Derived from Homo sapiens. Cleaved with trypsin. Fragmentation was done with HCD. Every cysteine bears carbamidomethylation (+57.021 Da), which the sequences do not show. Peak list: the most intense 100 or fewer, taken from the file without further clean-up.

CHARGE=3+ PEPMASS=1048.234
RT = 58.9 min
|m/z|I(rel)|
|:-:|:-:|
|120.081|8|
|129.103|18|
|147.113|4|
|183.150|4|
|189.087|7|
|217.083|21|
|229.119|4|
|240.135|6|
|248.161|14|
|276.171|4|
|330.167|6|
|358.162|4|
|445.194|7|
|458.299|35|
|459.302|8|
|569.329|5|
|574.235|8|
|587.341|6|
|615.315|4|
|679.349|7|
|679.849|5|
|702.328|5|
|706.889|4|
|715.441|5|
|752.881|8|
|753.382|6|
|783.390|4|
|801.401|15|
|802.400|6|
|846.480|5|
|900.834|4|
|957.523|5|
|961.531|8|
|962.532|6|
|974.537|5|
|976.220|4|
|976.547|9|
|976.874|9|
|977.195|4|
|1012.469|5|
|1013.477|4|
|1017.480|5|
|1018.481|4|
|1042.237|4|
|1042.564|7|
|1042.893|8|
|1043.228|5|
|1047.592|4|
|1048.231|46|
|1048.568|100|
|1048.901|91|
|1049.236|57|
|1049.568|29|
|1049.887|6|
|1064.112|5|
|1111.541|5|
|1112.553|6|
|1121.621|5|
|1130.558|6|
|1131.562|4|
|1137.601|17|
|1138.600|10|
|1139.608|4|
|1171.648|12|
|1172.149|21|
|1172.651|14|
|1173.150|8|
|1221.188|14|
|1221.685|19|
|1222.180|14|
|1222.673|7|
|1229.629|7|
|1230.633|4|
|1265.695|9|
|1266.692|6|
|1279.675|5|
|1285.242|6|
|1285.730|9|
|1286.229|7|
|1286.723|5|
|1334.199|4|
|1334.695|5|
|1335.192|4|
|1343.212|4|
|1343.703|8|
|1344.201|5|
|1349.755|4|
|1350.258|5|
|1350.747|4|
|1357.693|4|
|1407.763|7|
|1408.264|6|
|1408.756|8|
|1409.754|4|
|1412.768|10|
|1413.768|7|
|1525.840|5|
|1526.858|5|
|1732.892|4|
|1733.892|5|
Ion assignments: 147.11 is y1, 248.16 is y2, 458.30 is y4, 587.34 is y5, 715.44 is y6, 846.48 is y7, 974.54 is y8, 1137.60 is y9, 1265.70 is y10, 1412.77 is y11, 706.89 is y11++, 1525.84 is y12, 957.52 is y15++, 1171.65 is y19++, 1221.19 is y20++, 1285.24 is y21++, 1349.76 is y22++, 217.08 is b2, 330.17 is b3, 445.19 is b4, 574.24 is b5, 702.33 is b6, 801.40 is b7, 1017.48 is b9, 1130.56 is b10, 1229.63 is b11, 615.32 is b11++, 1357.69 is b12, 679.35 is b12++, 752.88 is b13++, 1343.21 is b22++, 129.10 is y1-H2O, 569.33 is y5-H2O, 783.39 is b7-H2O, 1112.55 is b10-H2O, 1334.20 is b22-H2O++, 189.09 is a2, 1042.24 is precursor-H2O+++, 1048.23 is precursor+++, 229.12 is int ID, 276.17 is int FK, 358.16 is int EID, 120.08 is Imm-F, 459.30 is y4 iso1, 679.85 is b12++ iso1, 753.38 is b13++ iso1, 802.40 is b7 iso1, 1018.48 is b9 iso1, 1042.56 is precursor-H2O+++ iso1, 1042.89 is precursor-H2O+++ iso2, 1043.23 is precursor-H2O+++ iso3, 1048.57 is precursor+++ iso1, 1048.90 is precursor+++ iso2, 1049.24 is precursor+++ iso3, 1131.56 is b10 iso1, 1138.60 is y9 iso1, 1139.61 is y9 iso2, 1172.15 is y19++ iso1, 1172.65 is y19++ iso2, 1173.15 is y19++ iso3, 1221.69 is y20++ iso1, 1222.18 is y20++ iso2, 1222.67 is y20++ iso3, 1230.63 is b11 iso1, 1266.69 is y10 iso1, 1334.70 is b22-H2O++ iso1, 1335.19 is b22-H2O++ iso2, 1343.70 is b22++ iso1, 1344.20 is b22++ iso2, 1350.26 is y22++ iso1, 1413.77 is y11 iso1
Top hit: SEIDEKVTDLVQFLLFKYQMKEPITK (99%)
Chemical formula: C145H232N32O43S
Calculated monoisotopic mass: 3141.6672 Da
Matched intensity: 82%
Cleavages seen: 22 of 25
Species: Homo sapiens